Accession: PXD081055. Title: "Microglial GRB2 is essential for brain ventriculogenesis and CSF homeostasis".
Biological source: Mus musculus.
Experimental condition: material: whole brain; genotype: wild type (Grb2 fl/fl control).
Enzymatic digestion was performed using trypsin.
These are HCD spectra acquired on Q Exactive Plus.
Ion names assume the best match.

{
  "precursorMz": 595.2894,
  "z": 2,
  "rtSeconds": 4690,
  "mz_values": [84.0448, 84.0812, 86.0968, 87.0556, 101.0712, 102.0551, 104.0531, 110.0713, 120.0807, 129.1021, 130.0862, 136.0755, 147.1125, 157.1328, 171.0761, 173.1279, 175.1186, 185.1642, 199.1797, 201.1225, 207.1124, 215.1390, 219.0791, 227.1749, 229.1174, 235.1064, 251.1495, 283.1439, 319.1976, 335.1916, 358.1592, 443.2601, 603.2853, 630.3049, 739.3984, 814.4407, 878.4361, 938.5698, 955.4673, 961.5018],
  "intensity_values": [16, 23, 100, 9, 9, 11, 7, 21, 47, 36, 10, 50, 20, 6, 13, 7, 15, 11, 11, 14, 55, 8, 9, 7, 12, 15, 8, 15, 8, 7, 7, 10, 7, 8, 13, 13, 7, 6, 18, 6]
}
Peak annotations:
- 84.04: imm(E-H2O)
- 84.08: imm(K-NH3)
- 86.10: imm(L/I)
- 102.06: imm(E)
- 120.08: imm(F)
- 129.10: y1-H2O
- 130.09: y1-NH3
- 147.11: y1
- 207.11: a2
- 215.14: internal LT
- 235.11: b2
- 335.19: y3
- 739.40: y7
- 955.47: y9
Proposed peptide: SFSEGSFLTSK
Assignment confidence: very likely
Modified residues: none
Calculated monoisotopic mass: 1188.5663 Da
Precursor mass error: -1.7 ppm
Intensity explained: 56%
Bonds covered: 4 of 10
Stretches of unproven order: S1-F2, S3-E4, G5-L8, T9-S10